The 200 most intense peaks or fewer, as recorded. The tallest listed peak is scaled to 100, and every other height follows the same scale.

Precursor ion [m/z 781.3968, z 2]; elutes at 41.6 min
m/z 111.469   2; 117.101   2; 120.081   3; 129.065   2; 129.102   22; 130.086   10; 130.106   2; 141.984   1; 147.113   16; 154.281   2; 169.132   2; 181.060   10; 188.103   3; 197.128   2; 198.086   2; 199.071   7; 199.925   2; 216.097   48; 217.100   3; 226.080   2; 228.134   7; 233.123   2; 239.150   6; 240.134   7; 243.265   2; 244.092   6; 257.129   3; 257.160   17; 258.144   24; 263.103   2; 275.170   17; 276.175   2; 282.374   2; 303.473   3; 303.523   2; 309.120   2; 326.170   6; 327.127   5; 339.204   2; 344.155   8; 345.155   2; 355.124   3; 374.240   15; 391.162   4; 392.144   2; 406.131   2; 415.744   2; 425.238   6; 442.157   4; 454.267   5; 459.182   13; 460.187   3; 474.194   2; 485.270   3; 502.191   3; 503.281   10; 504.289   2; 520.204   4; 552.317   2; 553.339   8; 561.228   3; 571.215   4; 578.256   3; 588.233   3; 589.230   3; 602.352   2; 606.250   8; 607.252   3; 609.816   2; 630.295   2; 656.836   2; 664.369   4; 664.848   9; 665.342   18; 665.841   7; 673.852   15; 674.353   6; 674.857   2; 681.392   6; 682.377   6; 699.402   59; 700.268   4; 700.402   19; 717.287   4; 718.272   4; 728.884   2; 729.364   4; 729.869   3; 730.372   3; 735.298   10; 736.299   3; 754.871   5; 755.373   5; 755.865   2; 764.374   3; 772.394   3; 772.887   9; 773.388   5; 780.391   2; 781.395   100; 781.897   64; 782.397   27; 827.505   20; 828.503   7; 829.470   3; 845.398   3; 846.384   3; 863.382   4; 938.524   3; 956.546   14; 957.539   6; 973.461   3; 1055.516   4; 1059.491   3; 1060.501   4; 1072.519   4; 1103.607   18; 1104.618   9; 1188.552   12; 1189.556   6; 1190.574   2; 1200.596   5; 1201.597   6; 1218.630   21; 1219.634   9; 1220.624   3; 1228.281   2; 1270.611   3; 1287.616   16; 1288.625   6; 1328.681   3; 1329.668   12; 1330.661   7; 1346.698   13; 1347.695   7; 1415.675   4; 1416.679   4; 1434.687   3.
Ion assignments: 120.081 F immonium, 129.102 y(1)-H2O+, 130.086 y(1)-NH3+, 130.106 y(1)-H2O+ 13C, 147.113 y(1)+, 169.132 internal-PV-CO, 188.103 a(2)+, 197.128 internal-PV, 198.086 b(2)-H2O+, 199.071 b(2)-NH3+, 216.097 b(2)+, 217.100 b(2)+ 13C, 228.134 internal-VQ, 244.092 internal-QD, 257.160 y(2)-H2O+, 258.144 y(2)-NH3+, 263.103 internal-DF, 275.170 y(2)+, 276.175 y(2)+ 13C, 326.170 internal-PVE, 327.127 b(3)-NH3+, 344.155 b(3)+, 374.240 y(3)+, 391.162 internal-QDF, 392.144 internal-DFE, 425.238 internal-PVEV, 442.157 b(4)-NH3+, 454.267 internal-EKPV, 459.182 b(4)+, 460.187 b(4)+ 13C, 485.270 y(4)-H2O+, 503.281 y(4)+, 504.289 y(4)+ 13C, 520.204 internal-QDFE, 578.256 a(5)+, 588.233 b(5)-H2O+, 589.230 b(5)-NH3+, 602.352 y(5)+, 606.250 b(5)+, 607.252 b(5)+ 13C, 609.816 y(10)++, 664.848 y(11)-H2O++, 665.342 y(11)-NH3++, 665.841 y(11)-NH3++ 13C, 673.852 y(11)++, 674.353 y(11)++ 13C, 674.857 y(11)++ 13C2, 681.392 y(6)-H2O+, 682.377 y(6)-NH3+, 699.402 y(6)+, 700.402 y(6)+ 13C, 717.287 b(6)-H2O+, 718.272 b(6)-NH3+, 729.364 y(12)-NH3++, 729.869 y(12)-NH3++ 13C, 730.372 y(12)-NH3++ 13C2, 735.298 b(6)+, 736.299 b(6)+ 13C, 772.394 prec-H2O++, 772.887 prec-NH3++, 773.388 prec-NH3++ 13C, 781.395 prec++, 781.897 prec++ 13C, 782.397 prec++ 13C2, 827.505 y(7)+, 828.503 y(7)+ 13C, 863.382 b(7)+, 938.524 y(8)-H2O+, 956.546 y(8)+, 1103.607 y(9)+, 1104.618 y(9)+ 13C, 1188.552 b(10)+, 1189.556 b(10)+ 13C, 1201.597 y(10)-NH3+, 1218.630 y(10)+, 1219.634 y(10)+ 13C, 1287.616 b(11)+, 1288.625 b(11)+ 13C, 1328.681 y(11)-H2O+, 1329.668 y(11)-NH3+, 1330.661 y(11)-NH3+ 13C, 1346.698 y(11)+, 1347.695 y(11)+ 13C, 1415.675 b(12)+, 1416.679 b(12)+ 13C
Potential peptides:
1. SQQDFEKPVEVQK (confident)
Modified residues: none; Chemical formula: C68H108N18O24; Theoretical neutral mass: 1560.7784 Da; Precursor mass error: +0.4 ppm; Cleavages seen: 11 of 12; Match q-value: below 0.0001; Protein's organism: Bacillus atrophaeus; Order not fixed by the main ion series: S1-Q2

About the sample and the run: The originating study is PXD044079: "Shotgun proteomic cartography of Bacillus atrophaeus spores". The material is from Bacillus atrophaeus ATCC 9372. The sample: strain: ATCC 9372; material: spores; extract: SDS-PAGE single band, trypsin digest. Digest: trypsin. Measurements were performed with Q Exactive HF as the instrument.